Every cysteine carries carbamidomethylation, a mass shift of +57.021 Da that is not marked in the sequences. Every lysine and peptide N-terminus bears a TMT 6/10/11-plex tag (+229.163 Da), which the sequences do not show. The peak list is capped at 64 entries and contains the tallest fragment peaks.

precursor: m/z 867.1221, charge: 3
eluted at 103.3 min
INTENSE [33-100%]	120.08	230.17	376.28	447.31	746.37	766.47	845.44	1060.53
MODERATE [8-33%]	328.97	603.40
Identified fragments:
376.28 → y1+
447.31 → y2+
603.40 → y4+
766.47 → y5+
746.37 → b4+
845.44 → b5+
1060.53 → b7+
120.08 → imm F
230.17 → cleaved tag
Putative peptide: QMEQVSQFLNAAEQYGVAK
Posterior probability: 90%
Modified residues: only the fixed ones
Molecular formula: C109[13C]8H185N27[15N]2O35S
Explained intensity: 95%
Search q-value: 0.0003
Organism: Danio rerio
Neutral mass: 2598.344 Da

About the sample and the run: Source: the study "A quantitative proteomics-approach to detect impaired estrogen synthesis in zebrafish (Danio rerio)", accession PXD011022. Source species: Danio rerio. The proteins underwent trypsin digestion. Instrument | Q Exactive.